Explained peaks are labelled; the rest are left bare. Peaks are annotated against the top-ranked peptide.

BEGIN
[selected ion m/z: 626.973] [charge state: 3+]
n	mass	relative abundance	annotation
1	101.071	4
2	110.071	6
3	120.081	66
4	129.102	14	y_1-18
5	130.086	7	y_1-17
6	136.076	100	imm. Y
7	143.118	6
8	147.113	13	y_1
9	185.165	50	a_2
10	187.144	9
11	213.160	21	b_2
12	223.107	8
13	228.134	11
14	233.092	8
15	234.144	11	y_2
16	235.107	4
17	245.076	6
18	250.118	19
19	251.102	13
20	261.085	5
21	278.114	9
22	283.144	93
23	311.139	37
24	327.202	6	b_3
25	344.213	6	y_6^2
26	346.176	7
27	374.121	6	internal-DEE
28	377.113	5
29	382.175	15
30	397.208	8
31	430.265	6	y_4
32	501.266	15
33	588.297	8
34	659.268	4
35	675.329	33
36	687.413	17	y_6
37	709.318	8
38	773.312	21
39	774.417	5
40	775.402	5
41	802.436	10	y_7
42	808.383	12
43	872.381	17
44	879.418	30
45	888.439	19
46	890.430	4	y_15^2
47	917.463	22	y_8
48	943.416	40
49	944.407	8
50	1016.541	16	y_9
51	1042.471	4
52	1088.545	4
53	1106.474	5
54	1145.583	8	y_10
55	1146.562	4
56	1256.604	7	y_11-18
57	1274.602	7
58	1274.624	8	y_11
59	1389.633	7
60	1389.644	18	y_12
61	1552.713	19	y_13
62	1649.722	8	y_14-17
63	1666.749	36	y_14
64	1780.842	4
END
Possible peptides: {"VLNYDEEVDDTRPVSK": "confident"}
Mods: none
Formula: C80H127N21O31
Matched intensity: 41%

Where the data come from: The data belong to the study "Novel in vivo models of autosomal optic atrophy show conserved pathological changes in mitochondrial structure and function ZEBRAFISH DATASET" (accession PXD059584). Sampled organism(s): Danio rerio. Sample conditions: material: larval heads. The digesting enzyme was trypsin. Source instrument: Q Exactive. Charge deconvolution was applied to those fragments whose charge was readable.